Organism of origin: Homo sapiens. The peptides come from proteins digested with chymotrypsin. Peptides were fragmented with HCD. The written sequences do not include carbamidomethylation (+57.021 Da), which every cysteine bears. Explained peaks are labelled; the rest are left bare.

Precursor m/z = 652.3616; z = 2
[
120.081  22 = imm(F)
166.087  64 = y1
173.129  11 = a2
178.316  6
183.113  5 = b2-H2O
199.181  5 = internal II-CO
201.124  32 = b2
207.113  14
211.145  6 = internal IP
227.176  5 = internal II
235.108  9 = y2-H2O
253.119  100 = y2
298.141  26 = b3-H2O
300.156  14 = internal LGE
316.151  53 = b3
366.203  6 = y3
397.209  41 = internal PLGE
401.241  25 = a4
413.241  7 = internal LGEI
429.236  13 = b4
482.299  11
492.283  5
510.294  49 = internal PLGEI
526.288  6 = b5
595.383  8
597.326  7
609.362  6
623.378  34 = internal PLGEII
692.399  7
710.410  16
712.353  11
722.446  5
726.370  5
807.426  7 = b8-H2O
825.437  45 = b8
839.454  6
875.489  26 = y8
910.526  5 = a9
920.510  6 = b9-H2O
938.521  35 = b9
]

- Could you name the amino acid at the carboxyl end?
  F = phenylalanine.

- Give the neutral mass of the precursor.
  1302.709 Da; that is (m/z − 1.00728) times 2.

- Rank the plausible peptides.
  VTDIPLGEIISF, 0.99

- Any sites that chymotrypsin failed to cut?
  1 left uncut: after L6.